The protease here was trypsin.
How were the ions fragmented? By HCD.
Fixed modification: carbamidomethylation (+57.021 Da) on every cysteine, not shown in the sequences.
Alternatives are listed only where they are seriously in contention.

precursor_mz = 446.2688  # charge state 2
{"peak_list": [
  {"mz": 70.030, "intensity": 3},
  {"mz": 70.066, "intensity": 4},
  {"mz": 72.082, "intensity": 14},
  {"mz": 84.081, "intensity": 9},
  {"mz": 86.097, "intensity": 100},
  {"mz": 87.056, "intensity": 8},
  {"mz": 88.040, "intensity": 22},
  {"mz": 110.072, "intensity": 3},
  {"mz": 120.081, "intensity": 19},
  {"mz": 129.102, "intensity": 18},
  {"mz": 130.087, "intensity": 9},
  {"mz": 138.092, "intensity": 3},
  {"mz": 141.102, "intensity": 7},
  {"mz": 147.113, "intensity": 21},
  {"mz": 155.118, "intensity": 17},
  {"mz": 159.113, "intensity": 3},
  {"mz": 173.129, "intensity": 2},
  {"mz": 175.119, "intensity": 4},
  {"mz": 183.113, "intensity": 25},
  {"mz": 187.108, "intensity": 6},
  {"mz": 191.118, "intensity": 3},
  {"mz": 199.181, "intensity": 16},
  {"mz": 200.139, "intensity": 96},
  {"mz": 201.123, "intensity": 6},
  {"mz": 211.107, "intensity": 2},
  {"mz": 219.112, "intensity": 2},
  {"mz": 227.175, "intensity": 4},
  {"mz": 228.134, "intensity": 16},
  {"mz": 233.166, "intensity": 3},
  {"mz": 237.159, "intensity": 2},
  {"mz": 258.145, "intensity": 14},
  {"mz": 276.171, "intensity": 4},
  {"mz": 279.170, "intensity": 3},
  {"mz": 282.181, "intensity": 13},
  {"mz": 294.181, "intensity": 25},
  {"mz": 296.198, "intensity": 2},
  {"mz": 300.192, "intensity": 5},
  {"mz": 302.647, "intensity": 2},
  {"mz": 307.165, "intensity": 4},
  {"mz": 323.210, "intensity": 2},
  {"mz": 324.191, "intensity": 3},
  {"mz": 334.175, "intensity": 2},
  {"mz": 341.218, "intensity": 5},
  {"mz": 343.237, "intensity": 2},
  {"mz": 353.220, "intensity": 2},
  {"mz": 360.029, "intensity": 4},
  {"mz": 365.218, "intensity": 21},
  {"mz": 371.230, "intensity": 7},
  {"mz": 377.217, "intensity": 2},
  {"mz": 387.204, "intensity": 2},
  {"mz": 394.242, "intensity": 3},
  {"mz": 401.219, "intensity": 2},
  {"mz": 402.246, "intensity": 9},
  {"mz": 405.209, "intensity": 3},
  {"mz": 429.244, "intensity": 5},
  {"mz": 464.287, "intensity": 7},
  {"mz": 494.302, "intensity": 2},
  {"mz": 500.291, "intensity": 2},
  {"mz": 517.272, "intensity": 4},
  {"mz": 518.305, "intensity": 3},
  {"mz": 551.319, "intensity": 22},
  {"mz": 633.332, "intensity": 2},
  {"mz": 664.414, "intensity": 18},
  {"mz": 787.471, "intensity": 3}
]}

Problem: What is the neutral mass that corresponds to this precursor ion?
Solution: In daltons, 890.523, from (m/z − 1.00728) × 2.

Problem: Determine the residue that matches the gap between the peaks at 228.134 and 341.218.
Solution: Between the peaks lies a gap of 113.084, matching leucine or isoleucine (L/I), for which the residue mass is 113.084.

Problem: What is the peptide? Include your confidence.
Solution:
* NLLSVAFK (secure, 99%)

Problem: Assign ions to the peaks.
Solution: 72.082 (immonium V); 84.081 (immonium K-NH3); 86.097 (immonium L/I); 87.056 (a1); 120.081 (immonium F); 129.102 (y1-H2O); 130.087 (y1-NH3); 147.113 (y1); 159.113 (int SV-CO); 173.129 (int LS-CO); 183.113 (int LS-H2O); 187.108 (int SV); 191.118 (int AF-CO); 199.181 (int LL-CO); 200.139 (a2); 201.123 (int LS); 211.107 (b2-NH3); 219.112 (int AF); 227.175 (int LL); 228.134 (b2); 258.145 (int SVA); 276.171 (y2-H2O); 282.181 (int LSV-H2O); 294.181 (y2); 300.192 (int LSV); 323.210 (b3-H2O); 324.191 (b3-NH3); 341.218 (b3); 365.218 (y3); 371.230 (int LSVA); 464.287 (y4); 551.319 (y5)

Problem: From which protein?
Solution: 14-3-3 protein zeta:delta (EmuJ_001060100, A0A068YL65), residues 57 to 64.